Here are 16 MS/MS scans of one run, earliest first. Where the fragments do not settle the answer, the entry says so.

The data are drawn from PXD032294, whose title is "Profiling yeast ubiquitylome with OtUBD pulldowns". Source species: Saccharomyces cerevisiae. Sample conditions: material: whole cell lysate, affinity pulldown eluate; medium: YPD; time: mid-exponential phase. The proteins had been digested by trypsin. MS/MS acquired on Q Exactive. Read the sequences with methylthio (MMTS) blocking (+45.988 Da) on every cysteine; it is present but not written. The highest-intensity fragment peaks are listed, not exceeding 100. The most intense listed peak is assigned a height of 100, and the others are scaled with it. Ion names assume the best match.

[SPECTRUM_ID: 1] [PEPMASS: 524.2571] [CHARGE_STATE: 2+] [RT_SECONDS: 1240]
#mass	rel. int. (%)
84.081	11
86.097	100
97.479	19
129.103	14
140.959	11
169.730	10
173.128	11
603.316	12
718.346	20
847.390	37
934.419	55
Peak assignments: 603.32 is y4, 718.35 is y5, 847.39 is y6, 934.42 is y7, 173.13 is a2, 86.10 is Imm-L/I
Peptide matches:
  ISEDDK[+114.0429]AR | high, 90%
Monoisotopic mass: 1046.4993 Da
Share of listed intensity explained: 79%

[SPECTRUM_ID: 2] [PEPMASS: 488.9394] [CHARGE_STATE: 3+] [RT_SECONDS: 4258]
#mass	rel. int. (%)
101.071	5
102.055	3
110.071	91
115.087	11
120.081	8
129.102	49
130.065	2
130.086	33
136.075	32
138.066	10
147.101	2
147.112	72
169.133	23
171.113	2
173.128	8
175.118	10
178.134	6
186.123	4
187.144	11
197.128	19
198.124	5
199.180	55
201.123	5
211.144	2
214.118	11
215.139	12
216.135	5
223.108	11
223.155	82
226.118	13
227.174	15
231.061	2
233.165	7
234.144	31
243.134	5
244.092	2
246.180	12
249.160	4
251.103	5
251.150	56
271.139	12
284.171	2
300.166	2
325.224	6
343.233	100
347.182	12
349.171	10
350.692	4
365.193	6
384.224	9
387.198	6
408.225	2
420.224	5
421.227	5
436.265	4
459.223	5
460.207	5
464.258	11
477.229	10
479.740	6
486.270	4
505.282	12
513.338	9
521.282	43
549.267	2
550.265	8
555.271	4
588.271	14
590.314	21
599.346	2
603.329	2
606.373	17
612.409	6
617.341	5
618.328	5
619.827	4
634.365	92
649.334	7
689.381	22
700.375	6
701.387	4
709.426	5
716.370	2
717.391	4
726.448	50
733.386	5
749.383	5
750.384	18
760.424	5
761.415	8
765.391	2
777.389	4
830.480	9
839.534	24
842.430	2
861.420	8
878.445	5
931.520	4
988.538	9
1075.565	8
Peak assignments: 147.11 is y1, 234.14 is y2, 349.17 is y3, 477.23 is y4, 590.31 is y5, 689.38 is y6, 931.52 is y7, 988.54 is y8, 1075.57 is y9, 619.83 is y10^2, 227.17 is b2, 129.10 is y1-H2O, 130.09 is y1-NH3, 216.14 is y2-H2O, 459.22 is y4-H2O, 460.21 is y4-NH3, 199.18 is a2, 387.20 is int. SGK[+114.0429], 486.27 is int. SGK[+114.0429]V, 101.07 is Imm-Q, 136.08 is Imm-Y
Peptide matches:
  LIYSGK[+114.0429]VLQDSK | high, 90%
Monoisotopic mass: 1463.7984 Da
Share of listed intensity explained: 28%

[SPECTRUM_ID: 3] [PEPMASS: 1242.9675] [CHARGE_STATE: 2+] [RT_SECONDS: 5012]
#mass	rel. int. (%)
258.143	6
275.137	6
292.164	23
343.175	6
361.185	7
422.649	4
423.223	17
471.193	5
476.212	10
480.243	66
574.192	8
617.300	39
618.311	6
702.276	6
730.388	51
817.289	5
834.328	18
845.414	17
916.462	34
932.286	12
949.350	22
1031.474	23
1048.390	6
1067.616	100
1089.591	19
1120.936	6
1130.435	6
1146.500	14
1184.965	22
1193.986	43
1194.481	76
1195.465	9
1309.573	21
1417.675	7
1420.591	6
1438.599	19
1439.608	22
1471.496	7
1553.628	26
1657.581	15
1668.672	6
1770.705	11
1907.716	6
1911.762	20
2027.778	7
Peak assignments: 423.22 is y3, 480.24 is y4, 617.30 is y5, 730.39 is y6, 845.41 is y7, 916.46 is y8, 1031.47 is y9, 1146.50 is y10, 1309.57 is y11, 1438.60 is y12, 1553.63 is y13, 1668.67 is y14, 1911.76 is y16, 292.16 is b2, 574.19 is b4, 817.29 is b6, 932.29 is b7, 258.14 is y2-H2O, 1420.59 is y12-H2O, 1048.39 is y18-H3PO4^2, 275.14 is b2-NH3, 361.19 is b3-H3PO4, 476.21 is b4-H3PO4, 834.33 is b7-H3PO4, 949.35 is b8-H3PO4, 1471.50 is b12-H3PO4, 1657.58 is b14-H3PO4, 1907.72 is b16-H3PO4, 1120.94 is b19-H3PO4^2, 1193.99 is prec-H3PO4^2, 1194.48 is prec-H3PO4^2 iso1, 1439.61 is y12 iso1
Peptide matches:
  KYS[+79.9663]DNEDDEYDDADLHGFEK | very high, 98%
Monoisotopic mass: 2483.9278 Da
Share of listed intensity explained: 76%

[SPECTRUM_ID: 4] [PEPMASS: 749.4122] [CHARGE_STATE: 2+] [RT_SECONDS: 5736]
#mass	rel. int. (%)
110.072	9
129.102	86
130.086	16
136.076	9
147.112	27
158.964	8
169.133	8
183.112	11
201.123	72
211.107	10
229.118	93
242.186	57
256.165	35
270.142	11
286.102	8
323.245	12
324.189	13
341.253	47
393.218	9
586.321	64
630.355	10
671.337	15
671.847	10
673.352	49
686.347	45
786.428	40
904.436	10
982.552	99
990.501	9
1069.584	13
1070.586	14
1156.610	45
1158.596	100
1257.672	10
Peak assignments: 147.11 is y1, 586.32 is y5, 673.35 is y6, 786.43 is y7, 982.55 is y9, 1069.58 is y10, 1156.61 is y11, 229.12 is b2, 129.10 is y1-H2O, 130.09 is y1-NH3, 211.11 is b2-H2O, 324.19 is b3-H2O, 201.12 is a2, 1070.59 is y10 iso1
Peptide matches:
  EVLSSPVLSPN[+0.9840]VQK | moderate, 65%
  EVLSSPVLSPNVQ[+0.9840]K | very low, 30%
Localization is not certain.

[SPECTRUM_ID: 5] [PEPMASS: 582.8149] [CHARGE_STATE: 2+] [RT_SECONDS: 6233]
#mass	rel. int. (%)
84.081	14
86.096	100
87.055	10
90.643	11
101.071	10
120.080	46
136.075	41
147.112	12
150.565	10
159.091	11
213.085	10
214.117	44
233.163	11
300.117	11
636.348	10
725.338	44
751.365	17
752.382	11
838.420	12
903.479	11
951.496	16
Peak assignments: 147.11 is y1, 725.34 is y7, 838.42 is y8, 951.50 is y9, 214.12 is b2, 84.08 is Imm-K-NH3, 86.10 is Imm-L/I, 87.06 is Imm-N, 120.08 is Imm-F
Peptide matches:
  VNLLN[+0.9840]AFASSK | moderate, 70%
  something unlisted | very low, 30%

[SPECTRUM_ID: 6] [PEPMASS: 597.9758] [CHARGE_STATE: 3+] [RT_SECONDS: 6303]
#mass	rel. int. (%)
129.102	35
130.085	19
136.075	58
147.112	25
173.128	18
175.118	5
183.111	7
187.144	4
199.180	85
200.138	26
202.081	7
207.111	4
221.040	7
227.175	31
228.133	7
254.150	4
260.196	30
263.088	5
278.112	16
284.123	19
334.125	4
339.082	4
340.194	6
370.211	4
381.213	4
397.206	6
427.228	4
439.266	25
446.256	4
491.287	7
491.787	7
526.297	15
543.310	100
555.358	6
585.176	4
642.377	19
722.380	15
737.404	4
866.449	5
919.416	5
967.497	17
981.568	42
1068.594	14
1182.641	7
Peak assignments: 147.11 is y1, 260.20 is y2, 446.26 is y4, 543.31 is y5, 642.38 is y6, 981.57 is y8, 491.29 is y8^2, 1068.59 is y9, 1182.64 is y10, 227.18 is b2, 129.10 is y1-H2O, 130.09 is y1-NH3, 199.18 is a2, 202.08 is int. NS, 221.04 is int. CA, 263.09 is int. LC, 278.11 is int. YN, 284.12 is int. PAD, 334.13 is int. LCA, 340.19 is int. PK[+114.0429], 397.21 is int. PADI, 427.23 is int. SPK[+114.0429], 439.27 is int. PK[+114.0429]V, 526.30 is int. SPK[+114.0429]V, 722.38 is int. PK[+114.0429]VPAD, 136.08 is Imm-Y, 491.79 is y8^2 iso1
Peptide matches:
  ILCAYNSPK[+114.0429]VPADIK | high, 90%
Monoisotopic mass: 1790.9059 Da
Share of listed intensity explained: 83%

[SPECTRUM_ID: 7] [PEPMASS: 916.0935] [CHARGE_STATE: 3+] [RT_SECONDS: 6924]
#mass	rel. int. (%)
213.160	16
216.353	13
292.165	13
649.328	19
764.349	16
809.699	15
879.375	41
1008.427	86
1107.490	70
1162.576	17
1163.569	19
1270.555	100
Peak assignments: 649.33 is y5, 764.35 is y6, 879.38 is y7, 1008.43 is y8, 1107.49 is y9, 1270.56 is y10, 213.16 is b2, 1162.58 is b11, 292.17 is int. YK
Peptide matches:
  VLYKPTSSN[+0.9840]GNWQYVEDDETFPR | moderate, 70%
  VLYKPTSSNGN[+0.9840]WQYVEDDETFPR | very low, 20%

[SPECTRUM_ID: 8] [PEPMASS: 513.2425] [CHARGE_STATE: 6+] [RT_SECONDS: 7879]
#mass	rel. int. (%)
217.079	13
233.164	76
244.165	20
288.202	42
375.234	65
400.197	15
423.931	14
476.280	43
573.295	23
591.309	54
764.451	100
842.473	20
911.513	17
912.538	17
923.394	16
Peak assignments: 288.20 is y2, 375.23 is y3, 476.28 is y4, 591.31 is y5, 217.08 is b2, 923.39 is b8, 573.30 is y5-H2O, 400.20 is int. YHV
Peptide matches:
  SEIHHFGDIGYYHVPFHSCPIDTSIR via the M+1 peak | low, 60%
  something unlisted | low, 40%

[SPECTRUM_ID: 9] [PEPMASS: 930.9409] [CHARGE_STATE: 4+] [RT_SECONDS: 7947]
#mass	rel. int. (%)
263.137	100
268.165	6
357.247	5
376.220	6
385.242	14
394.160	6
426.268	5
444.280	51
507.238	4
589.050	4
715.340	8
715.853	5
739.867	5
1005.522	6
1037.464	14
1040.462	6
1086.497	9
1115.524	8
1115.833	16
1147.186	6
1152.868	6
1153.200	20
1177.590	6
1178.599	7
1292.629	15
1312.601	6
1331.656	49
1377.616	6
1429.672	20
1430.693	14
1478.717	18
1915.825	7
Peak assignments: 444.28 is y4, 1005.52 is y9, 1177.59 is y11, 1292.63 is y12, 1429.67 is y13, 715.34 is y13^2, 1152.87 is y31^3, 263.14 is b2, 376.22 is b3, 426.27 is y4-H2O, 1377.62 is b25-NH3^2, 394.16 is int. YET, 1153.20 is y31^3 iso1, 1178.60 is y11 iso1
Peptide matches:
  YVLSFSEDQIRGEDASYETVHDATGINCKPLSK via the M+2 peak | low, 60%
  something unlisted | low, 40%

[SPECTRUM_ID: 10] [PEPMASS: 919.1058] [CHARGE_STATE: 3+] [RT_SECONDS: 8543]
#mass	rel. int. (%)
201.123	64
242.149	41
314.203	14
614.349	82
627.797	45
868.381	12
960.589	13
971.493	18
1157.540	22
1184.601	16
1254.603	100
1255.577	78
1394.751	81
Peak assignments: no assignments
Peptide matches: unidentified

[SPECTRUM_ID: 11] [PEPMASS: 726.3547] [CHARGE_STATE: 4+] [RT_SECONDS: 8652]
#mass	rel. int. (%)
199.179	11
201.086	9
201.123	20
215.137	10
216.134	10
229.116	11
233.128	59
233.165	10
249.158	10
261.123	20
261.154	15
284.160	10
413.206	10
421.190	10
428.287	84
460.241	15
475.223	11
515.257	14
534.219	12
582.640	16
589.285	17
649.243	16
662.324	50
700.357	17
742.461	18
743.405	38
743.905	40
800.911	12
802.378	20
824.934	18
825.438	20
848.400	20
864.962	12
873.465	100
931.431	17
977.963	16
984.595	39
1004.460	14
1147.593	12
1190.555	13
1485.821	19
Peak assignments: 428.29 is y4, 742.46 is y6, 984.60 is y7, 1485.82 is y12, 743.41 is y12^2, 824.93 is y13^2, 873.47 is y14^2, 582.64 is y14^3, 460.24 is b5, 864.96 is y14-NH3^2, 201.12 is int. LS, 215.14 is int. TL, 233.13 is int. PY-CO, 261.12 is int. PY, 534.22 is int. PYGTD, 743.91 is y12^2 iso1, 825.44 is y13^2 iso1
Peptide matches:
  ASSTLSCFSNIPYGTDDIK[+114.0317]WKPAIK | very low, 35%
  something unlisted | moderate, 65%

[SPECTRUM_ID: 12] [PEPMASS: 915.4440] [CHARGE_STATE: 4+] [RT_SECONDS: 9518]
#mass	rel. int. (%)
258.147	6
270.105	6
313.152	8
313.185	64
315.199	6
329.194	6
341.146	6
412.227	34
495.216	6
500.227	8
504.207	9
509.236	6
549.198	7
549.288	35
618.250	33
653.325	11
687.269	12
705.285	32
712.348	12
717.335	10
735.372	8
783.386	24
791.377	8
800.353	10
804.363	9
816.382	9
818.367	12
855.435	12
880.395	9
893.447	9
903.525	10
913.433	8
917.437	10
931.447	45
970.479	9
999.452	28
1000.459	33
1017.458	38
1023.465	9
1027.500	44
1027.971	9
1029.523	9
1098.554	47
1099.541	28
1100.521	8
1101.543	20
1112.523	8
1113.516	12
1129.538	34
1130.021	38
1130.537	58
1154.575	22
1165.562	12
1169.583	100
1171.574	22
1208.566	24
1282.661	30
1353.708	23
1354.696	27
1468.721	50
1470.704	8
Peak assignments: 412.23 is y3, 549.29 is y4, 712.35 is y5, 783.39 is y6, 1027.50 is y8, 1098.55 is y9, 1169.58 is y10, 1282.66 is y11, 1353.71 is y12, 1468.72 is y13, 855.44 is y15^2, 1129.54 is y20^2, 1208.57 is y22^2, 313.19 is b3, 653.33 is b7, 816.38 is b8, 1017.46 is b10, 1130.54 is b11, 1171.57 is b33^3, 258.15 is y2-NH3, 999.45 is b10-H2O, 1112.52 is b11-H2O, 1113.52 is b11-NH3, 270.11 is int. PN[+0.9840]G, 341.15 is int. PN[+0.9840]GA, 504.21 is int. PN[+0.9840]GAY, 618.25 is int. PN[+0.9840]GAYN, 1000.46 is b10-H2O iso1
Peptide matches:
  VNVPN[+0.9840]GAYNSLISAGFDNDQIDAIAAIMAYHHQK | high, 90%
Monoisotopic mass: 3657.7522 Da
Share of listed intensity explained: 65%

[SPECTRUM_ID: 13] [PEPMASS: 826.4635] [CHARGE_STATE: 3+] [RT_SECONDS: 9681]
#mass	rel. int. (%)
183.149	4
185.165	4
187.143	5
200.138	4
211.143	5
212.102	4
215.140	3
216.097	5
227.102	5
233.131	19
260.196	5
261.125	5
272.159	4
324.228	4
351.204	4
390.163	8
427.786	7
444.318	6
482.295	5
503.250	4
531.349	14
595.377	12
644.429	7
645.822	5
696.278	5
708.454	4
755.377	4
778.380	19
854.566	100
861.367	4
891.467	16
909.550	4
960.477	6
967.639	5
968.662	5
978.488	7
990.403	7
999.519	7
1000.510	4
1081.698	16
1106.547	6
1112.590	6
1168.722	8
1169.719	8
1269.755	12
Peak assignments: 260.20 is y2, 187.14 is y3^2, 444.32 is y4, 531.35 is y5, 644.43 is y6, 854.57 is y8, 427.79 is y8^2, 967.64 is y9, 1081.70 is y10, 1168.72 is y11, 1269.76 is y12, 261.13 is b2, 778.38 is b6, 891.47 is b7, 978.49 is b8, 1106.55 is b9, 755.38 is b13^2, 960.48 is b8-H2O, 645.82 is b11-H2O^2, 233.13 is a2, 183.15 is int. LP-CO, 211.14 is int. LP, 216.10 is int. SQ, 227.10 is int. PE, 272.16 is int. LSA, 324.23 is int. LPL, 390.16 is int. PEY, 482.30 is int. PLLSA, 503.25 is int. PEYL, 595.38 is int. PLLSAL, 1169.72 is y11 iso1
Peptide matches:
  M[+15.9949]LKPEYLSQTTSNLPLLSALLK via the M+1 peak | very high, 99%
Monoisotopic mass: 2475.3658 Da
Share of listed intensity explained: 84%

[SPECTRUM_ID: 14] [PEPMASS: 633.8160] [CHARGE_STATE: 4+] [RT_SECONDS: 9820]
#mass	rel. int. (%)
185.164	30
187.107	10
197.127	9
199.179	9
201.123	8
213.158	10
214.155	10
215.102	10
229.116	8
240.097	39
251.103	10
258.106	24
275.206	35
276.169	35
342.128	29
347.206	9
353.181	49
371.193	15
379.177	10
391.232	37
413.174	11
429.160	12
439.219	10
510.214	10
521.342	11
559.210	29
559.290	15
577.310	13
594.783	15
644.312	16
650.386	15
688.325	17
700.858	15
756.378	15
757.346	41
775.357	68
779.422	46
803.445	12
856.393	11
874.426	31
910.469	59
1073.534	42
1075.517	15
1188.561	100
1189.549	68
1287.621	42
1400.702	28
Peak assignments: 275.21 is y2, 521.34 is y4, 650.39 is y5, 779.42 is y6, 910.47 is y7, 1073.53 is y8, 1188.56 is y9, 594.78 is y9^2, 1287.62 is y10, 644.31 is y10^2, 1400.70 is y11, 700.86 is y11^2, 276.17 is b2, 347.21 is b3, 559.29 is b5, 688.33 is b6, 775.36 is b7, 874.43 is b8, 756.38 is y12-NH3^2, 757.35 is b7-H2O, 379.18 is b7-H2O^2, 185.16 is int. LV-CO, 187.11 is int. SV, 201.12 is int. VE-CO, 213.16 is int. LV, 215.10 is int. VD, 229.12 is int. VE, 240.10 is int. EQ-H2O, 258.11 is int. EQ, 342.13 is int. PDE, 353.18 is int. EQL-H2O, 371.19 is int. EQL, 429.16 is int. PDES
Peptide matches:
  FKAPDESVEQLVDYMEEFVKK via the M+1 peak | very high, 99%
Monoisotopic mass: 2530.2301 Da
Share of listed intensity explained: 78%

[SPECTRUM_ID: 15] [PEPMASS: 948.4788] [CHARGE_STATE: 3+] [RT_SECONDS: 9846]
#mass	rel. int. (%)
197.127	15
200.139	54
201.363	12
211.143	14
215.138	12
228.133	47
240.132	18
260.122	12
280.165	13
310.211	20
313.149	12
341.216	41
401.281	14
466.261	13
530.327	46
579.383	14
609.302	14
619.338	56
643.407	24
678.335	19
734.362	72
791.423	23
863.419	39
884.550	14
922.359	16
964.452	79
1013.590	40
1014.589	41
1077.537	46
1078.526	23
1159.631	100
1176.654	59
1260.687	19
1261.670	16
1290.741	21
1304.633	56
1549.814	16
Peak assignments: 619.34 is y6, 734.36 is y7, 964.45 is y9, 1077.54 is y10, 228.13 is b2, 341.22 is b3, 1304.63 is b11, 200.14 is a2, 197.13 is int. TL-H2O, 215.14 is int. TL
Peptide matches:
  NLLDDTLFKDEITTFLTEN[+0.9840]GSQSIK | high, 90%
Monoisotopic mass: 2842.4124 Da
Share of listed intensity explained: 42%

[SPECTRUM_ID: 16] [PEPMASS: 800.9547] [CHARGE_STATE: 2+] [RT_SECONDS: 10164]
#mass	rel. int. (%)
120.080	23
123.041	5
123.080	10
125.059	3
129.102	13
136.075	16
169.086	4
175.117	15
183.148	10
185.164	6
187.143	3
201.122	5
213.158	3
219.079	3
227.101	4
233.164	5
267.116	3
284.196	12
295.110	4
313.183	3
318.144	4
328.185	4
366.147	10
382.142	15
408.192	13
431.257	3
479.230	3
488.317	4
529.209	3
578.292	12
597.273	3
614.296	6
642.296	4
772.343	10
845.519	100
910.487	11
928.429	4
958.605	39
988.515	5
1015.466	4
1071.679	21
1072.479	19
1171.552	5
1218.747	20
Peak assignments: 175.12 is y1, 488.32 is y4, 845.52 is y7, 958.61 is y8, 1071.68 is y9, 1218.75 is y10, 382.14 is b3, 529.21 is b4, 642.30 is b5, 318.14 is b3-CH4SO, 578.29 is b5-CH4SO, 614.30 is a5, 185.16 is int. VL-CO, 201.12 is int. TV, 213.16 is int. VL, 219.08 is int. AM[+15.9949], 267.12 is int. M[+15.9949]F-CO, 295.11 is int. M[+15.9949]F, 366.15 is int. AM[+15.9949]F, 408.19 is int. M[+15.9949]FL, 479.23 is int. AM[+15.9949]FL, 120.08 is Imm-F, 136.08 is Imm-Y
Peptide matches:
  YAM[+15.9949]FLLPFITVLR via the M+1 peak | very high, 99%
Monoisotopic mass: 1598.8895 Da
Share of listed intensity explained: 71%